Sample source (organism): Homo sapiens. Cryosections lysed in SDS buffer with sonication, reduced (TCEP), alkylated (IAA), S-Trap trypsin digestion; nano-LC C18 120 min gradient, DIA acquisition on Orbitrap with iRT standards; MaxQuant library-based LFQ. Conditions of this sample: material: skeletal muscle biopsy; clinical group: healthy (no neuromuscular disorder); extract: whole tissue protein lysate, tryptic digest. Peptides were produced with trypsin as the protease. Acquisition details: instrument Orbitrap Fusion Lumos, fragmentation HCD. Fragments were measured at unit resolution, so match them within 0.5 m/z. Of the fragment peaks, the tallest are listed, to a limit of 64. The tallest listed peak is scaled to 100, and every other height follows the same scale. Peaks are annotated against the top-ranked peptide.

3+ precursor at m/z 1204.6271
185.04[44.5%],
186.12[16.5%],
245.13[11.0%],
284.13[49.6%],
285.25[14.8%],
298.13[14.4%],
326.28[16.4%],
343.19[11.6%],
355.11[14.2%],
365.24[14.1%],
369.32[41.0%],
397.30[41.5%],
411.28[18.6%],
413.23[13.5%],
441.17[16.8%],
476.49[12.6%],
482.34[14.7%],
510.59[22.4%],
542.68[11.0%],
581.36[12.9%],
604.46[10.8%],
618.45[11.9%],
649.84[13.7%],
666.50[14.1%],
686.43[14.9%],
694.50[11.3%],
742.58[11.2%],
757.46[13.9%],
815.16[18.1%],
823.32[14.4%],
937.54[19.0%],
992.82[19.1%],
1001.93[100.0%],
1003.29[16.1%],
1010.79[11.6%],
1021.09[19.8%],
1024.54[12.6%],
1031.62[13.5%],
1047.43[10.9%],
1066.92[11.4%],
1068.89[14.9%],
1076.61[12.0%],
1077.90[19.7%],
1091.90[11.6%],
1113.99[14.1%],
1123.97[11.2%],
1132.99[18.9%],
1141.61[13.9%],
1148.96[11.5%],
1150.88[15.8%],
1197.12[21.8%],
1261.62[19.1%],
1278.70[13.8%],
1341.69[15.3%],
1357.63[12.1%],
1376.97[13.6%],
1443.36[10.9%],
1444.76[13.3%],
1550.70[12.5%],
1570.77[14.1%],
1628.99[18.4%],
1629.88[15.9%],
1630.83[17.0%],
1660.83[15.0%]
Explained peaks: 365.24 -> y3 +FAK; 694.50 -> y6 +VTE; 823.32 -> y7 +E; 937.54 -> y8 +N; 1376.97 -> y12; 757.46 -> y13 2+ +H; 1628.99 -> y14 +D; 815.16 -> y14 2+; 1001.93 -> y17 2+ +PFE; 1261.62 -> y21 2+; 185.04 -> b2 +AL; 284.13 -> b3 +V; 397.30 -> b4 +L; 510.59 -> b5 +I; 581.36 -> b6 +A; 369.32 -> a4; 992.82 -> b17 2+ or y17-H2O 2+; 1629.88 -> y14 13C
Best hit: ALVLIAFAQYLQQC(+47.98)PFEDHVKLVNEVTEFAK, probability 0.85
Modifications: trioxidation on C14
Monoisotopic mass: 3610.8382 Da
Precursor mass error: +5.9 ppm
Bonds covered: 14 of 30
Protein: Albumin (ALB, P02768)
Location: 45-75
Protein's organism: Homo sapiens
Observed mass: 3610.859 Da
Stretches of unproven order: A1-L2, F7-Y10, L11-C14, P15-E17, V20-V23, V26-E28, F29-K31